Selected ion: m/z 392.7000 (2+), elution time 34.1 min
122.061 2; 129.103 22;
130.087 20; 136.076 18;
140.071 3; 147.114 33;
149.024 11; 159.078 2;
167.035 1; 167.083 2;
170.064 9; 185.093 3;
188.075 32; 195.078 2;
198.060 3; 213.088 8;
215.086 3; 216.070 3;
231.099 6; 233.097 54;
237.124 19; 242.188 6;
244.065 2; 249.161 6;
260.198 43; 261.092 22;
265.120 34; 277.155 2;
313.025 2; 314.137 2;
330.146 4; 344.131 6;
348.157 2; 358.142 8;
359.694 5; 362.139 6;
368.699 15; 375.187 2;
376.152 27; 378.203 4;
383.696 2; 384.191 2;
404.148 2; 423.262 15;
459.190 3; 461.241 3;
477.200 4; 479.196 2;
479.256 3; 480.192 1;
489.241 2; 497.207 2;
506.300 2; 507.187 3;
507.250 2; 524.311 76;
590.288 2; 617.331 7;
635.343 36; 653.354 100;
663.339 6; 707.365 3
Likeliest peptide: METYIK [80%] / METYLK [15%]
Mass alone cannot separate the I and L versions.
Precursor neutral mass: 783.385 Da
Peak labels for the first candidate: 129.103 (y1-H2O), 130.087 (y1-NH3), 136.076 (Y immonium), 147.114 (y1), 213.088 (int ET-H2O), 231.099 (int ET), 233.097 (a2), 237.124 (int TY-CO), 242.188 (y2-H2O), 249.161 (int YI-CO), 260.198 (y2), 261.092 (b2), 265.120 (int TY), 277.155 (int YI), 344.131 (b3-H2O), 362.139 (b3), 378.203 (int TYI), 383.696 (p-H2O++), 384.191 (p-NH3++), 423.262 (y3), 506.300 (y4-H2O), 507.250 (int ETYI), 524.311 (y4), 635.343 (y5-H2O), 653.354 (y5)

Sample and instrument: Organism: Homo sapiens. For digestion, trypsin was used. The peptide ions were fragmented by HCD.